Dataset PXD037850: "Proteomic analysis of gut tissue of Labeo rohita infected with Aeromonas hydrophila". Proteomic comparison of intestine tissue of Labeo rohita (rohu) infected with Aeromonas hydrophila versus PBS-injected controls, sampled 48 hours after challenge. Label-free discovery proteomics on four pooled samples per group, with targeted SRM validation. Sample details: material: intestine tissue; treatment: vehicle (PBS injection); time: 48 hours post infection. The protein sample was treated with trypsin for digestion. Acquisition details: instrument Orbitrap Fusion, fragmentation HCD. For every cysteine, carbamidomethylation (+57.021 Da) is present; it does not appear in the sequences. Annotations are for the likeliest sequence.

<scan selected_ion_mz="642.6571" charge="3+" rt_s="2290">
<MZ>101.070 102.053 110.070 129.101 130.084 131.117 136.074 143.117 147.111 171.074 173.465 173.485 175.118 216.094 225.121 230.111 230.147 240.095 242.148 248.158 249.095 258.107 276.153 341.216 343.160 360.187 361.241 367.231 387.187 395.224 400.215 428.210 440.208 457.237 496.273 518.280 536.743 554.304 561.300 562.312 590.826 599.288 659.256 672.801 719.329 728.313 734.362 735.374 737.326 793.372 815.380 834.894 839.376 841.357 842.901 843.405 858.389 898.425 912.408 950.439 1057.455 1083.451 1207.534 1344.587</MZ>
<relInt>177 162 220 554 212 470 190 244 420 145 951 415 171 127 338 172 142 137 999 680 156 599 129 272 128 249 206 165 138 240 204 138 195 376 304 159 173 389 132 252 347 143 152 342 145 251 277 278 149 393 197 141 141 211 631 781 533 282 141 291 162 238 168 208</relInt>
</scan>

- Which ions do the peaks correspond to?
  101.070 is Q immonium; 102.053 is E immonium; 110.070 is H immonium; 129.101 is y1-H2O; 130.084 is y1-NH3; 147.111 is y1; 225.121 is b2-NH3; 242.148 is b2; 341.216 is b3; 562.312 is y5; 672.801 is y12 2+; 728.313 is y13-NH3 2+; 734.362 is y7; 793.372 is y14 2+; 842.901 is y15 2+; 843.405 is y15 2+ 13C; 898.425 is y16-NH3 2+; 950.439 is y9; 1207.534 is y11; 1344.587 is y12

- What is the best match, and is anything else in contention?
  IQVLQHEQSEGDSSQIK 0.99